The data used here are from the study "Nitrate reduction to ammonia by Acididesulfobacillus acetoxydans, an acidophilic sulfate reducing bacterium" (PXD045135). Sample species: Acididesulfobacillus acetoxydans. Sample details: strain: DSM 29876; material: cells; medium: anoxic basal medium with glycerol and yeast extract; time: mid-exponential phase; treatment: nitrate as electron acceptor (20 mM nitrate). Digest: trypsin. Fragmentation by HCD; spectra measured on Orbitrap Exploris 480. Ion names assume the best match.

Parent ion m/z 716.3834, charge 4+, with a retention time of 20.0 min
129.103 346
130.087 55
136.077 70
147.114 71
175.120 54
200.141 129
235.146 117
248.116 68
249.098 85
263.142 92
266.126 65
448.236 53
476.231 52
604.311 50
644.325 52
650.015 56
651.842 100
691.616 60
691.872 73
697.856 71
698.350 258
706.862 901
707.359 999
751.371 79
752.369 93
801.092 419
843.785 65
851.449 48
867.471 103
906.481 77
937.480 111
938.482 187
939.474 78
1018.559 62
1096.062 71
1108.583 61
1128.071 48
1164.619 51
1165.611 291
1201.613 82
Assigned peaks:
mz,ion
129.103,y1-H2O
130.087,y1-NH3
136.077,immonium Y
147.114,y1
200.141,y2-H2O
235.146,a2
263.142,b2
691.616,y24⁴⁺
691.872,y24⁴⁺+i
801.092,y21³⁺
843.785,y22³⁺
867.471,y23³⁺
1096.062,y19²⁺
1164.619,b20-H2O²⁺
Putative peptide: VYAKPLVQGESRYPLTEEERDAIAK
Confidence: 0.60
Runners-up: other - 0.40